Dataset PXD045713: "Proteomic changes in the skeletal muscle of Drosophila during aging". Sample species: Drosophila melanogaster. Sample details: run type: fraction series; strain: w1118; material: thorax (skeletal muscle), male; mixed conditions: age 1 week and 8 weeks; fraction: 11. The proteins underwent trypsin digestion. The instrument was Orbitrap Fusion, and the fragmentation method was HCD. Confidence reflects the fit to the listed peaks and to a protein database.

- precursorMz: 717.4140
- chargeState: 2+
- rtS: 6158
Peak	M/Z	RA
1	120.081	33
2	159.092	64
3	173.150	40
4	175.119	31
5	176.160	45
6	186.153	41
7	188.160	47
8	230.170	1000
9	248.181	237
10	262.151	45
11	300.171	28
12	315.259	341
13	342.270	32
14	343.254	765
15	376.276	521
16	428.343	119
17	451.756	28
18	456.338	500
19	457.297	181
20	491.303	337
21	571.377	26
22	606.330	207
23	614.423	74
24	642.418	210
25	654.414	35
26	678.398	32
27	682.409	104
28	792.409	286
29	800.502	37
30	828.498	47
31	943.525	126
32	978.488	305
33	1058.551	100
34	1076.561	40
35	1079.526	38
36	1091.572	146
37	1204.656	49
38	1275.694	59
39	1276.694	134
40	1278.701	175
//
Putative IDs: {"[TMT6plex]-LIWWDDK[TMT6plex]": "almost certain"}
Modified residues: a TMT 6/10/11-plex tag on the N-terminus and a TMT 6/10/11-plex tag on K7; Theoretical neutral mass: 1432.8120 Da; Precursor mass error: +1.0 ppm; Backbone bonds with an ion: 6 of 6; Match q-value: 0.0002; Organism: Drosophila melanogaster; Measured neutral mass: 1432.813 Da; Stretches of unproven order: none
Identified fragments: 159.09: Imm-W, 230.17: cleaved tag, 300.17: internal IW, 315.26: a1, 343.25: b1, 376.28: y1, 428.34: a2, 456.34: b2, 491.30: y2, 606.33: y3, 614.42: a3, 642.42: b3, 792.41: y4, 800.50: a4, 828.50: b4, 943.53: b5, 978.49: y5, 1058.55: b6, 1091.57: y6